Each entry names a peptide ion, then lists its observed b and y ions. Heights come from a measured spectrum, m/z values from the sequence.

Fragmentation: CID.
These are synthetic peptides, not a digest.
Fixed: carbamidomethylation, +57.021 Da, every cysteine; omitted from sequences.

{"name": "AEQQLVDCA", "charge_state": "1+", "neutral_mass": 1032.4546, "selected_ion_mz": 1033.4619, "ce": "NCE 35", "peak_list": {"669.357": [100, "b6+"], "944.414": [88, "b8+"], "570.288": [49, "b5+"], "784.384": [41, "b7+"], "833.382": [17, "y7+"], "577.265": [15, "y5+"], "705.324": [12, "y6+"], "457.204": [6, "b4+"], "464.181": [4, "y4+"], "329.146": [3, "b3+"], "365.113": [2, "y3+"], "962.425": [1, "y8+"]}}

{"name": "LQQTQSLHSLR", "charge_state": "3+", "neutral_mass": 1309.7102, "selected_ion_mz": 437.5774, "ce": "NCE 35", "peak_list": {"535.291": [100, "y9++"], "242.150": [21, "b2+"], "471.256": [13, "b4+"], "471.262": [13, "y8++"], "599.315": [7, "b5+"], "599.320": [7, "y10++"], "420.738": [6, "y7++"], "512.265": [4, "b9++"], "512.294": [4, "y4+"], "356.709": [4, "y6++"], "375.235": [3, "y3+"], "370.208": [3, "b3+"], "256.651": [2, "y4++"], "712.410": [2, "y6+"], "288.203": [1, "y2+"], "840.469": [1, "y7+"], "175.119": [1, "y1+"], "313.193": [1, "y5++"], "625.378": [1, "y5+"], "468.749": [1, "b8++"], "686.347": [1, "b6+"], "568.807": [1, "b10++"], "941.516": [1, "y8+"], "799.431": [1, "b7+"], "188.121": [1, "y3++"], "1136.606": [1, "b10+"], "1023.522": [1, "b9+"], "936.490": [1, "b8+"]}}

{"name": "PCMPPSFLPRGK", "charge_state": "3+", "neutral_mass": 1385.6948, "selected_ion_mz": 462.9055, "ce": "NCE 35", "peak_list": {"457.288": [100, "y4+"], "565.313": [32, "y10++"], "817.337": [25, "b7+"], "499.793": [22, "y9++"], "645.328": [13, "y11++"], "570.372": [12, "y5+"], "258.091": [10, "b2+"], "670.269": [9, "b6+"], "451.266": [8, "y8++"], "486.184": [8, "b4+"], "389.131": [7, "b3+"], "583.237": [7, "b5+"], "359.224": [7, "y6++"], "717.441": [6, "y6+"], "229.148": [5, "y4++"], "285.690": [4, "y5++"], "804.473": [3, "y7+"], "901.525": [2, "y8+"], "360.235": [2, "y3+"], "147.113": [2, "y1+"], "592.291": [2, "b10++"], "930.421": [1, "b8+"], "620.802": [1, "b11++"], "998.578": [1, "y9+"], "204.134": [1, "y2+"], "1129.619": [1, "y10+"]}}